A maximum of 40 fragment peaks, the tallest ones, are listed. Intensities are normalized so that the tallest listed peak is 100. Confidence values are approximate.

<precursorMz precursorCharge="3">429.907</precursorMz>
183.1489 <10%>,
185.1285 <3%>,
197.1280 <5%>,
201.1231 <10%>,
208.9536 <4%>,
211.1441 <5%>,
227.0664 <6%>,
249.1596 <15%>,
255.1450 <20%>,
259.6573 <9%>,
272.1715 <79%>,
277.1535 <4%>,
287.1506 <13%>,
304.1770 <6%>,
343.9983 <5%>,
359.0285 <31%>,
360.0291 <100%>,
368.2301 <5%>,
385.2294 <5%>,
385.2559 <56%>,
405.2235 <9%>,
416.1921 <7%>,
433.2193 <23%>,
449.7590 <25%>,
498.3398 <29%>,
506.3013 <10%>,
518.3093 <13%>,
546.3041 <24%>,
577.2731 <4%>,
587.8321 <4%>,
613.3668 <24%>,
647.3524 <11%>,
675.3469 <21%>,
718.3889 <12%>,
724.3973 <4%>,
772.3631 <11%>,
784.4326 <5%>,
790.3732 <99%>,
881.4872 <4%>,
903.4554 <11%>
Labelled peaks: 790.3732 (b6); 272.1715 (y2); 385.2559 (y3); 498.3398 (y4); 546.3041 (b4); 613.3668 (y5); 433.2193 (b3); 675.3469 (b5); 255.1450 (y2-NH3); 287.1506 (b2-NH3); 518.3093 (a4); 772.3631 (b6-H2O); 903.4554 (b7); 647.3524 (a5); 183.1489 (int. LP-CO); 405.2235 (a3); 416.1921 (b3-NH3); 304.1770 (b2); 211.1441 (int. LP); 368.2301 (y3-NH3); 724.3973 (y6-H2O)
Rank 1: FRELEDILPR, 0.99
Mods: none
Elemental formula: C58H94N16O17
Share of listed intensity explained: 65%
Bonds covered: 7 of 9
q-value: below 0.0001
From protein: ATPase AAA-type core domain-containing protein (CT0993, Q8KDQ2)
Residues: 145-154
Organism: Chlorobaculum tepidum
Measured neutral mass: 1286.699 Da
Order not shown by the fragments: F1-R2, P9-R10

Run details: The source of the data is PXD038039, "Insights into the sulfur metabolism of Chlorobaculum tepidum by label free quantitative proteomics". Sample source (organism): Chlorobaculum tepidum TLS. Conditions of this sample: material: whole cell lysate; time: 40 hours post incubation. Proteolysis was carried out with trypsin. The data were collected using HCD fragmentation.